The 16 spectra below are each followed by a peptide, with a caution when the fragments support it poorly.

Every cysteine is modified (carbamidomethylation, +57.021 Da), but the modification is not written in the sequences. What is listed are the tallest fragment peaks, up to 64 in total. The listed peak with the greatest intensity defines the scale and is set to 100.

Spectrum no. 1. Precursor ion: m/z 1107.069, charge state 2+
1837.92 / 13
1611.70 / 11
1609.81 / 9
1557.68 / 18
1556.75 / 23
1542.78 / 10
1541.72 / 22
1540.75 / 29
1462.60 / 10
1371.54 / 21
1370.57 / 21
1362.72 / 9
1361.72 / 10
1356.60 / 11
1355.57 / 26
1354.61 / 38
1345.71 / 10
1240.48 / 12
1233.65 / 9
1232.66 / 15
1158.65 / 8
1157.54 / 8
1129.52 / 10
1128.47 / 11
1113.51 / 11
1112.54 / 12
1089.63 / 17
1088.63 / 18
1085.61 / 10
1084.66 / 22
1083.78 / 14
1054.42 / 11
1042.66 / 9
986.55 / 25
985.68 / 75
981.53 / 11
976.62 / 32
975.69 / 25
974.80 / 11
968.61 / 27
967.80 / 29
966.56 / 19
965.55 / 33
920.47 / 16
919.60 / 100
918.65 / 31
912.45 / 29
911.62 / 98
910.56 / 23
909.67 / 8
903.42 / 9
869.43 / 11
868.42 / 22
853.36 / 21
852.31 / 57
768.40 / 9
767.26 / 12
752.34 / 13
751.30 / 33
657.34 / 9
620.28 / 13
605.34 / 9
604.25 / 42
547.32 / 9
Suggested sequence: unassigned

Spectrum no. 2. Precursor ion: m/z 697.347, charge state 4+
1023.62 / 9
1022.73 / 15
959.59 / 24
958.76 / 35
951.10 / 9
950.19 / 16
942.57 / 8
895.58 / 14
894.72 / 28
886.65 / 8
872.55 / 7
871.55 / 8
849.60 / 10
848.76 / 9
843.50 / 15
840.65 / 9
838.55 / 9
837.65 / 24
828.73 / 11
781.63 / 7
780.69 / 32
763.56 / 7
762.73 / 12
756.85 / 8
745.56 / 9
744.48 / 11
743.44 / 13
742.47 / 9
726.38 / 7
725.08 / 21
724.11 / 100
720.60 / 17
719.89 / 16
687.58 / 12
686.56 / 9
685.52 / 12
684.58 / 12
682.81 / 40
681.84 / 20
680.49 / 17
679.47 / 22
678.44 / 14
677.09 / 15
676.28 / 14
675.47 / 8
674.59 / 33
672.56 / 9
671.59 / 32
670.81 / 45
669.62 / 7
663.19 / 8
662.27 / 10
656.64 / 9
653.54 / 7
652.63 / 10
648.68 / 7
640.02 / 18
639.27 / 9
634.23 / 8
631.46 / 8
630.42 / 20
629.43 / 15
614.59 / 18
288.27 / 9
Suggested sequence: LQ(deam)MQQLQQNNIVYFDLDKYDIR (35%) / LQMQ(deam)QLQQNNIVYFDLDKYDIR (25%) / LQMQQ(deam)LQQNNIVYFDLDKYDIR (25%) / something else (15%)
These differ only in where the modification sits.
Marked peaks, assuming the first: 288.27 [y2], 630.42 [b5], 631.46 [b5 13C], 670.81 [b11^2], 674.59 [y10^2], 720.60 [b12^2], 724.11 [y11^2], 726.38 [b6-NH3], 743.44 [b6], 780.69 [y12^2], 837.65 [y13^2], 871.55 [b7], 894.72 [y14^2], 958.76 [y15^2], 1022.73 [y16^2]

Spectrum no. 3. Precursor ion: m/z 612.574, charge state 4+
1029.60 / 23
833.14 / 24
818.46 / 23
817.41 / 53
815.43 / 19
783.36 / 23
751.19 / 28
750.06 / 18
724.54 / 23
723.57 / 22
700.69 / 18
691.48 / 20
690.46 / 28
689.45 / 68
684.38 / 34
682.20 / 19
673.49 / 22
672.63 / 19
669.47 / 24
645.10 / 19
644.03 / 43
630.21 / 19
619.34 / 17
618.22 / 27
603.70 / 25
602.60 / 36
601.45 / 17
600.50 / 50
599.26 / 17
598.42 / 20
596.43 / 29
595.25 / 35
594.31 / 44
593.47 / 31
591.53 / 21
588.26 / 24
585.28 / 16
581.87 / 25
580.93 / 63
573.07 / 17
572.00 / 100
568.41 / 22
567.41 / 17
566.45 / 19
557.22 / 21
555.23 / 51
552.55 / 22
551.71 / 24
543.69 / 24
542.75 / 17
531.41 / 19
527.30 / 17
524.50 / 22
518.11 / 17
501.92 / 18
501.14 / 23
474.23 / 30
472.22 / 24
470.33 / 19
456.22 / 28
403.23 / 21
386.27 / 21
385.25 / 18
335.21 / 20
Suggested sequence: GALVDDIVYTIALTAIQASQQQQ with an M+1 precursor (90%)
Marked peaks: 385.25 [y3-H2O], 403.23 [y3], 456.22 [b5], 531.41 [y4], 572.00 [b11-H2O^2], 580.93 [b11^2], 618.22 [y5], 684.38 [b7], 689.45 [y6], 690.46 [y6 13C], 723.57 [b14^2], 783.36 [b8], 815.43 [b16^2], 817.41 [y7], 818.46 [y7 13C]

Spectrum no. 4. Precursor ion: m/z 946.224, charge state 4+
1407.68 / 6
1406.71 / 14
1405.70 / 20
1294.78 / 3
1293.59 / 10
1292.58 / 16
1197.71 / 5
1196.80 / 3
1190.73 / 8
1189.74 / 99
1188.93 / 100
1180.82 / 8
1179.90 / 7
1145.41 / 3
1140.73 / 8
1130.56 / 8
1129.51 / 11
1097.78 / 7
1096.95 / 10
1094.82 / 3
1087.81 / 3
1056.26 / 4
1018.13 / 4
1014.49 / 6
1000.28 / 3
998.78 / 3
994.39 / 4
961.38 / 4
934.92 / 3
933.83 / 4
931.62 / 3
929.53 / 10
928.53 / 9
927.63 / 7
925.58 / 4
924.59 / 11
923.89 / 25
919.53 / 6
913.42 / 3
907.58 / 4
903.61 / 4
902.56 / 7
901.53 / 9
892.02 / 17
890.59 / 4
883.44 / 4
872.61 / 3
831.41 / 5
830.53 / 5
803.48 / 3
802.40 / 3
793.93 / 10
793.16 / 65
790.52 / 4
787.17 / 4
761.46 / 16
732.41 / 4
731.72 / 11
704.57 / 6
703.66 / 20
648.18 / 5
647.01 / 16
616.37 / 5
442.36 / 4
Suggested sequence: GVQAM(ox)LDAVIDYLPSPVDVPAIN(deam)GILDDGKDTPAER (40%) / something else (60%)
Marked peaks: 616.37 [b6], 647.01 [b12^2], 731.72 [y21^3], 793.16 [y23^3], 802.40 [b8], 883.44 [b9-H2O], 892.02 [y17^2], 901.53 [b9], 902.56 [b9 13C], 1014.49 [b10], 1096.95 [y21^2], 1129.51 [b11], 1130.56 [b11 13C], 1140.73 [y22^2], 1188.93 [y23^2], 1292.58 [b12], 1293.59 [b12 13C], 1405.70 [b13], 1406.71 [b13 13C]

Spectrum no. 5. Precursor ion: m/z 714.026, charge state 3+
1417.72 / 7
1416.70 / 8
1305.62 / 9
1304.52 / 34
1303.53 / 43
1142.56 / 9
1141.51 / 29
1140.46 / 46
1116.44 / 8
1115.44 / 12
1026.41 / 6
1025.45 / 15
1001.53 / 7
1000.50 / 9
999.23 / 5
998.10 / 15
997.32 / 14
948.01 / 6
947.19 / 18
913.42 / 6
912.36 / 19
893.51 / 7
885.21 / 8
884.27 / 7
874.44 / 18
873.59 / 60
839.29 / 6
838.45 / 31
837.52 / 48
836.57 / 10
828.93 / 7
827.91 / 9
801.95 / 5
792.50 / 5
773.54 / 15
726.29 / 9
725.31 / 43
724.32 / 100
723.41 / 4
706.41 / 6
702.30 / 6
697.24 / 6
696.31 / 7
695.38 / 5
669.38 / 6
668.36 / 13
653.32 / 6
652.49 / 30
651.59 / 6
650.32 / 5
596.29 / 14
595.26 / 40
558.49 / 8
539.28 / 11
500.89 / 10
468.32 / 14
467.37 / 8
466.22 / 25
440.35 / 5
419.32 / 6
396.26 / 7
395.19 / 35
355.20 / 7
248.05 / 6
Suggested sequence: LGLALAEDEIDYLQ(deam)EAFTK (98%)
Marked peaks: 248.05 [y2], 355.20 [b4], 395.19 [y3], 396.26 [y3 13C], 419.32 [y7^2], 440.35 [a5], 466.22 [y4], 467.37 [y4 13C], 468.32 [b5], 500.89 [y8^2], 539.28 [b6], 558.49 [y9^2], 595.26 [y5], 596.29 [y5 13C], 650.32 [b7-H2O], 652.49 [b12^2], 668.36 [b7], 669.38 [b7 13C], 724.32 [y6], 725.31 [y6 13C], 773.54 [b14^2], 792.50 [y13-H2O^2], 827.91 [y14-H2O^2], 873.59 [b16^2], 893.51 [y15^2], 912.36 [b9], 913.42 [b9 13C], 947.19 [b17^2], 997.32 [b18^2], 1000.50 [y8], 1001.53 [y8 13C], 1025.45 [b10], 1026.41 [b10 13C], 1115.44 [y9], 1116.44 [y9 13C], 1140.46 [b11], 1141.51 [b11 13C], 1303.53 [b12], 1304.52 [b12 13C], 1416.70 [b13], 1417.72 [b13 13C]

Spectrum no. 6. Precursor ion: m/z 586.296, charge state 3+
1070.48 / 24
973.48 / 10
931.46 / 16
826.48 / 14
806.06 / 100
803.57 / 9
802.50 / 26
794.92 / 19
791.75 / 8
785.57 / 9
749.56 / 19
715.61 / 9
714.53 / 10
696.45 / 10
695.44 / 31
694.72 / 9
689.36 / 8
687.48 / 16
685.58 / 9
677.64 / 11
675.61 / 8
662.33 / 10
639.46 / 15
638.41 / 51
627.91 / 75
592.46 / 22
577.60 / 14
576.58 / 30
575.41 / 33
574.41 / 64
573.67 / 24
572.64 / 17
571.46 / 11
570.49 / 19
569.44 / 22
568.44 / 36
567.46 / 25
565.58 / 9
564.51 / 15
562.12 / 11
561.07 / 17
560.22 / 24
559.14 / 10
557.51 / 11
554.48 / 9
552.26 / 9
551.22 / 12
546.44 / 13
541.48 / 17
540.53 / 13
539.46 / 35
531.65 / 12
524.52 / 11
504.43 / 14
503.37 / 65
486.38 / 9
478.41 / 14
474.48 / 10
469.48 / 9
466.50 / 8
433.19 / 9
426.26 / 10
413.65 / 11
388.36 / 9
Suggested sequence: (+26)-AAGAELVGMEDLADQIK (85%) / something else (15%)
Marked peaks: 388.36 [y3], 426.26 [b5], 466.50 [y8^2], 478.41 [b10^2], 503.37 [y4], 504.43 [y4 13C], 539.46 [b6], 540.53 [b6 13C], 574.41 [y5], 575.41 [y5 13C], 592.46 [b12^2], 627.91 [b13^2], 638.41 [b7], 639.46 [b7 13C], 685.58 [b14^2], 687.48 [y6], 695.44 [b8], 696.45 [b8 13C], 749.56 [b15^2], 794.92 [y15^2], 802.50 [y7], 803.57 [y7 13C], 806.06 [b16^2], 826.48 [b9], 931.46 [y8], 1070.48 [b11]

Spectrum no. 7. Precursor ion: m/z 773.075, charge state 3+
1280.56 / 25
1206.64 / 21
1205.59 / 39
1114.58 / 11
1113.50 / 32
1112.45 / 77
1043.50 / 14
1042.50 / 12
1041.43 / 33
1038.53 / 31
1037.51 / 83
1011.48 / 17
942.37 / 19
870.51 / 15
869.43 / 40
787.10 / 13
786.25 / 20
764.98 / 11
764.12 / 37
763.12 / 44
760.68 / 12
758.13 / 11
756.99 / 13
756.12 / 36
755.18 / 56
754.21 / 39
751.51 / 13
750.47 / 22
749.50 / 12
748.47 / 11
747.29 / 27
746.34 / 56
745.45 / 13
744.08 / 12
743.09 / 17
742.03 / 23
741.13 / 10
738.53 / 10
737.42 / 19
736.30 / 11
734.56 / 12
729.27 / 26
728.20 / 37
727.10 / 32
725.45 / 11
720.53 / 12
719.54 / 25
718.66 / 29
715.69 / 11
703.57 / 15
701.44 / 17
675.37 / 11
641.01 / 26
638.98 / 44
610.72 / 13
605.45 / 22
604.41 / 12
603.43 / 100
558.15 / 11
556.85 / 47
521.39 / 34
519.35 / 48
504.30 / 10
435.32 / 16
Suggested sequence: FGQQE(me)AAPVVAPAPAPAPEVQTK (35%) / something else (65%)
Marked peaks: 435.32 [y8^2], 519.35 [y10^2], 556.85 [b11^2], 603.43 [y12^2], 605.45 [b12^2], 638.98 [y13^2], 641.01 [b13^2], 675.37 [b6], 701.44 [y6], 746.34 [b7], 747.29 [b7 13C], 786.25 [y16^2], 869.43 [y8], 870.51 [y8 13C], 942.37 [b9], 1037.51 [y10], 1038.53 [y10 13C], 1041.43 [b10], 1042.50 [b10 13C], 1112.45 [b11], 1113.50 [b11 13C], 1205.59 [y12], 1206.64 [y12 13C], 1280.56 [b13]

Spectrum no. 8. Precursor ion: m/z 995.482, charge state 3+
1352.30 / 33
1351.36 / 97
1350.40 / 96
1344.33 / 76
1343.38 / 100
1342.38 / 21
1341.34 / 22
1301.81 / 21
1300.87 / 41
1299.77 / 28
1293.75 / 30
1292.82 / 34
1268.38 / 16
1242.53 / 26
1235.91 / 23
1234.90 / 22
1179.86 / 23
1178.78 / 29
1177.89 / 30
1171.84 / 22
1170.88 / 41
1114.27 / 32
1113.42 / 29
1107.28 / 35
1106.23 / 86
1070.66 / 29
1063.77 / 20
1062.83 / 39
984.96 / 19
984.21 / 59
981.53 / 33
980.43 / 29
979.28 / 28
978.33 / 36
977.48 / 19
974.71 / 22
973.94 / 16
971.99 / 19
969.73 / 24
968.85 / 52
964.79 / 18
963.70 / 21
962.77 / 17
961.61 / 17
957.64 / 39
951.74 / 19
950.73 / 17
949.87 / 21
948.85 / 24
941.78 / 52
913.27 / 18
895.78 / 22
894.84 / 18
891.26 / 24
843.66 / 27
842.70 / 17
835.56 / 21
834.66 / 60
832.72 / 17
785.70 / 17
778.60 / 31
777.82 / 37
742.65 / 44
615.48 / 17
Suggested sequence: unassigned

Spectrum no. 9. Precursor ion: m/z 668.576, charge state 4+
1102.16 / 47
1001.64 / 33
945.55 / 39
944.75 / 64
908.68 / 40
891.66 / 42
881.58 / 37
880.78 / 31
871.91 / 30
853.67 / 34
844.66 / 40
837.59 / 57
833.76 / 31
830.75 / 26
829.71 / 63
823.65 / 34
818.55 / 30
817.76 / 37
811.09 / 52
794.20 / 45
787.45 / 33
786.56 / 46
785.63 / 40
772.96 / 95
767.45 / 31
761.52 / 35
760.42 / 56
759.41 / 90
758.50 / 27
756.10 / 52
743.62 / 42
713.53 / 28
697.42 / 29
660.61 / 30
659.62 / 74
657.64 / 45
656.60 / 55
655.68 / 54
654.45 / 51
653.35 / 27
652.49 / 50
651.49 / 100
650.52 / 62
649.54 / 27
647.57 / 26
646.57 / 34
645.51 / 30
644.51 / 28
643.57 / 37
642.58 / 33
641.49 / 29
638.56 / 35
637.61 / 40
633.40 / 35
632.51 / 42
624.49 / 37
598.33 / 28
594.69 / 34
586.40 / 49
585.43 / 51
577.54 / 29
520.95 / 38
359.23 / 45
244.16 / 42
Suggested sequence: NANDGISIAQTTEGALNEINNN(deam)LQR (15%) / NANDGISIAQTTEGALNEINN(deam)NLQR (15%) / NANDGISIAQTTEGALNEIN(deam)NNLQR (15%) / NANDGISIAQTTEGALNEINNNLQ(deam)R (10%) / something else (45%)
These differ only in where the modification sits.
Marked peaks, assuming the first: 645.51 [y5], 649.54 [b13-H2O^2], 713.53 [b15-H2O^2], 743.62 [y13^2], 759.41 [y6], 760.42 [y6 13C], 794.20 [y14^2], 844.66 [y15^2], 908.68 [y16^2], 1001.64 [y8]

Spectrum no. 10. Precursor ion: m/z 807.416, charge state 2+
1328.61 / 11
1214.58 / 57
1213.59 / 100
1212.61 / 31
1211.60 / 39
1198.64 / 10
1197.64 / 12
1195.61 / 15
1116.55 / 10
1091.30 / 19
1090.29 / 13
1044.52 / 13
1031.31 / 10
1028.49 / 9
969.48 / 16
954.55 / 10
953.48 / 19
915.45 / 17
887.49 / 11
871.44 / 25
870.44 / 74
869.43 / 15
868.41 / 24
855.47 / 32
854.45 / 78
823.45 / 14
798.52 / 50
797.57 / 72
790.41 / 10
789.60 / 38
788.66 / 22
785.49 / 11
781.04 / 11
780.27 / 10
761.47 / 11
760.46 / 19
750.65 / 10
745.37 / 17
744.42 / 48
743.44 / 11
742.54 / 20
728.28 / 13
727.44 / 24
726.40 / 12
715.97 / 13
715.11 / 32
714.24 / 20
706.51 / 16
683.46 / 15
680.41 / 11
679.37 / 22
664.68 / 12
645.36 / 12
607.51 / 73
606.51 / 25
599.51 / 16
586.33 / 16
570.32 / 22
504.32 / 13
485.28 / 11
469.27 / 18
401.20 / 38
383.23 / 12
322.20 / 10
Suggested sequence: none found

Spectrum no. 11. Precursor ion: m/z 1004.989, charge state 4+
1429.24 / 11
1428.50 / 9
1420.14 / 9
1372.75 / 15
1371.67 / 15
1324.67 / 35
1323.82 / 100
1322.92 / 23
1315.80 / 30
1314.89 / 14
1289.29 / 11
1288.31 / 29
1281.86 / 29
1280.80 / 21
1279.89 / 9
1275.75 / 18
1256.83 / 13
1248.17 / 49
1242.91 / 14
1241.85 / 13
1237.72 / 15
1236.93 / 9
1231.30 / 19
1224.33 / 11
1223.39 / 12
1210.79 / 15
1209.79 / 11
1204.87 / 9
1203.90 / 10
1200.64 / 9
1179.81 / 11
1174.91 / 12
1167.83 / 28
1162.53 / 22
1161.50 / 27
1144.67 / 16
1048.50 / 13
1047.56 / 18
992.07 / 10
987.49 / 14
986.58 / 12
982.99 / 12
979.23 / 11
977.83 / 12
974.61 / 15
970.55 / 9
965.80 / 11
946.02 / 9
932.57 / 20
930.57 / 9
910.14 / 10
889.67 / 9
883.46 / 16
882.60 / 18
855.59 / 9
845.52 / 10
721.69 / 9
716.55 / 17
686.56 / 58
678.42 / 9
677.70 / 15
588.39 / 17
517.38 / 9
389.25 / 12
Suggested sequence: unidentified

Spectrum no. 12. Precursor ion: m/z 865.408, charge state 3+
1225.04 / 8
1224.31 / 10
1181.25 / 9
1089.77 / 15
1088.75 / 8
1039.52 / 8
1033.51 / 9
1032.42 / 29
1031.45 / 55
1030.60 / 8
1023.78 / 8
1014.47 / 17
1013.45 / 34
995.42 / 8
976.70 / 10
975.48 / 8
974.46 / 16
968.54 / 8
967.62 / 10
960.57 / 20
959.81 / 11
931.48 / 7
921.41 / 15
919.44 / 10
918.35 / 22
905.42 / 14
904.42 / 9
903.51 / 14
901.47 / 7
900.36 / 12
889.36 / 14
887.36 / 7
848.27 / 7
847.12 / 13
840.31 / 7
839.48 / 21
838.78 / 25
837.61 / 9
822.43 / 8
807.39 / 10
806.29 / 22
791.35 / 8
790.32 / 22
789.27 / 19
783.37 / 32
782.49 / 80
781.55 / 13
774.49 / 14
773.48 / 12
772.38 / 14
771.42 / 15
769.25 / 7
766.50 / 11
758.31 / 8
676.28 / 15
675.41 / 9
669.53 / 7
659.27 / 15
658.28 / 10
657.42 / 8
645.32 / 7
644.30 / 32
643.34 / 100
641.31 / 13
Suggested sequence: TTDVTGTIELPEGVEM(diox)VMP(ox)GDNIK (20%) / TTDVTGTIELPEGVEM(diox)VM(ox)PGDNIK (15%) / something else (65%)
These differ only in where the modification sits.
Marked peaks, assuming the first: 658.28 [b7-H2O or b13^2], 659.27 [y6], 669.53 [y12^2], 676.28 [b7], 782.49 [y14^2], 789.27 [b8], 790.32 [y7], 791.35 [y7 13C], 838.78 [y15^2], 889.36 [y8], 900.36 [b9-H2O], 901.47 [b9-H2O 13C], 903.51 [y16^2], 918.35 [b9], 919.44 [b9 13C], 1013.45 [b10-H2O], 1014.47 [b10-H2O 13C], 1031.45 [b10], 1032.42 [b10 13C], 1225.04 [b23^2]

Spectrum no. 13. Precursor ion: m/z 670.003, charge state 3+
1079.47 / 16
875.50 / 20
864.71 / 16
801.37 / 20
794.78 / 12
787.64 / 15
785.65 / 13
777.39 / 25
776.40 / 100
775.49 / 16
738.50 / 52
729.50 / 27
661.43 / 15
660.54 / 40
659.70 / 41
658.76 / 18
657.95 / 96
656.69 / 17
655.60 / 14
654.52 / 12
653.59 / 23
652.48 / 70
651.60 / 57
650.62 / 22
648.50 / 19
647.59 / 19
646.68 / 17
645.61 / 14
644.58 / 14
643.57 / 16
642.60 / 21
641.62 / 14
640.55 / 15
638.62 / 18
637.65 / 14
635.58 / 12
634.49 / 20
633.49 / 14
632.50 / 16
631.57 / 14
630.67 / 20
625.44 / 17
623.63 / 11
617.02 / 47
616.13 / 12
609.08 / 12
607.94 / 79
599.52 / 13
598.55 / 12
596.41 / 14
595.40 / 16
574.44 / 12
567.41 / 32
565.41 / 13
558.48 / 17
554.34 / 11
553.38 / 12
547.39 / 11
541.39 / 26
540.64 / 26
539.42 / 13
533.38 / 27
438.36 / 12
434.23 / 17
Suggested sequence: FNSAITNLGNTVN(deam)NLTSAR (90%) / FNSAITNLGNTVNN(deam)LTSAR (10%)
These differ only in where the modification sits.
Marked peaks, assuming the first: 434.23 [y4], 533.38 [b5], 547.39 [y5], 567.41 [b11^2], 574.44 [y11^2], 607.94 [b12-H2O^2], 617.02 [b12^2], 634.49 [b6], 738.50 [y14^2], 776.40 [y7], 777.39 [y7 13C], 875.50 [y8]

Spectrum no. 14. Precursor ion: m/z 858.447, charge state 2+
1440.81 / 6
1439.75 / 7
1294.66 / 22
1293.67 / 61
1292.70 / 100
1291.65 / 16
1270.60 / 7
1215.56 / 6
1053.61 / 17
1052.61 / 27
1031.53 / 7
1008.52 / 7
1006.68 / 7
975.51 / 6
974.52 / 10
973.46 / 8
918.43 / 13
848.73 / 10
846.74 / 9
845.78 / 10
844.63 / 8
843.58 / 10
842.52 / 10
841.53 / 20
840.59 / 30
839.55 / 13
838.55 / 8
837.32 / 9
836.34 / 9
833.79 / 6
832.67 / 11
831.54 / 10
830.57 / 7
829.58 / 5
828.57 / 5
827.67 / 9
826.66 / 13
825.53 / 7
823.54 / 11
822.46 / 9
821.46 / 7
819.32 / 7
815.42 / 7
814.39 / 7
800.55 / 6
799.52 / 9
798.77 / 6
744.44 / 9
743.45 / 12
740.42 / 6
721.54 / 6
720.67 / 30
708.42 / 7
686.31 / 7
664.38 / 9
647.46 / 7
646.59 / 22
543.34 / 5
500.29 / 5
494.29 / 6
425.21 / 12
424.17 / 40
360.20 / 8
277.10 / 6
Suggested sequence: M(ox)EFPE(me)PVISIAVEPK (40%) / something else (60%)
Marked peaks: 277.10 [b2], 424.17 [b3], 425.21 [b3 13C], 543.34 [y5], 664.38 [b5], 720.67 [y13^2], 743.45 [y7], 839.55 [y8-NH3], 973.46 [b8], 1052.61 [y10], 1053.61 [y10 13C], 1292.70 [y12], 1293.67 [y12 13C], 1439.75 [y13], 1440.81 [y13 13C]

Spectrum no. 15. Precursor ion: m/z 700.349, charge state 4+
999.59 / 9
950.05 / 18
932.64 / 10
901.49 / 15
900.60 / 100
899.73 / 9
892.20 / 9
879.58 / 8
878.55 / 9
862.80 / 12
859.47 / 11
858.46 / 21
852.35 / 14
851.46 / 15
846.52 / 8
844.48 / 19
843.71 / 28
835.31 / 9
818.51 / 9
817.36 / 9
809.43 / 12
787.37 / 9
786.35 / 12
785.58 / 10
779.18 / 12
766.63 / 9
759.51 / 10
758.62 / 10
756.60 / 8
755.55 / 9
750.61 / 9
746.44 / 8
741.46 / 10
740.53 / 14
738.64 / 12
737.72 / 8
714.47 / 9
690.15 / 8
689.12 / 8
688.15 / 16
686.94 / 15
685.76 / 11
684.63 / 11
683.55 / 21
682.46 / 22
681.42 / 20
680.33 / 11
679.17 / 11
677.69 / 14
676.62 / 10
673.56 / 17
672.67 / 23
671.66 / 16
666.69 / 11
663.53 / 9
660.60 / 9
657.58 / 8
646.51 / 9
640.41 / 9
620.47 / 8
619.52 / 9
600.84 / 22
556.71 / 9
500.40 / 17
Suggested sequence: LGAMATINQVIDQETAQLVAEEMGHK with an M+1 precursor (40%) / LGAMATINQVIDQ(deam)ETAQLVAEEMGHK (5%) / something else (55%)
The extra dalton could be deamidation or an isotope peak.
Marked peaks, assuming the first: 843.71 [y15^2], 900.60 [y8 or b9], 999.59 [b10]

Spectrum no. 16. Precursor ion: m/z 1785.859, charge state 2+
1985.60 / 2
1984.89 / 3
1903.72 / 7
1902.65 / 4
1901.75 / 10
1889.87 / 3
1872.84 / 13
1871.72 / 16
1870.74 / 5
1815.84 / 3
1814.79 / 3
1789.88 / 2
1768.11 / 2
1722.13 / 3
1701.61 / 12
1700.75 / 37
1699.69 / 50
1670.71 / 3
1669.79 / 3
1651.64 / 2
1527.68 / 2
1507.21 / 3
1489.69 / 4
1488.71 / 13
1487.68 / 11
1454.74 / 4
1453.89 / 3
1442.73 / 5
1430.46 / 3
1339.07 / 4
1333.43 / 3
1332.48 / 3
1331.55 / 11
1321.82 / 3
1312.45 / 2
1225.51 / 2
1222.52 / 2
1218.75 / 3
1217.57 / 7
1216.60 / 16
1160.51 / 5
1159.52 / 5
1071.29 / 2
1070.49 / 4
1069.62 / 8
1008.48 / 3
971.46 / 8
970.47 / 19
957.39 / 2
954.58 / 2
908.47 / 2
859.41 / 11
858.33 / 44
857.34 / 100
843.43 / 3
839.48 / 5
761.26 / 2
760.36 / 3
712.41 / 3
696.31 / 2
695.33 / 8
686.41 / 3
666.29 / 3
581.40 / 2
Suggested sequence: EANNLGIPVFAIVDTN(deam)SDPDGVDFVIPGNDDAIR (70%) / something else (30%)
Marked peaks: 695.33 [b7-NH3], 696.31 [b7-NH3 13C], 712.41 [b7], 760.36 [y7], 761.26 [y7 13C], 857.34 [y8], 858.33 [y8 13C], 908.47 [b9], 970.47 [y9], 971.46 [y9 13C], 1069.62 [y10], 1070.49 [y10 13C], 1216.60 [y11], 1217.57 [y11 13C], 1222.52 [b12-NH3], 1331.55 [y12], 1332.48 [y12 13C], 1487.68 [y14], 1651.64 [b16-H2O], 1669.79 [b16], 1670.71 [b16 13C], 1699.69 [y16], 1700.75 [y16 13C], 1814.79 [y17], 1815.84 [y17 13C], 1871.72 [b18], 1872.84 [b18 13C], 1901.75 [y18], 1902.65 [y18 13C]

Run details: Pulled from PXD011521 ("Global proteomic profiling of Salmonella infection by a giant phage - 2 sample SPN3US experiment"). The protease used was trypsin. Mass spectrometer used: LTQ Orbitrap Velos. Fragment masses are of low resolution, good to about 0.5 m/z.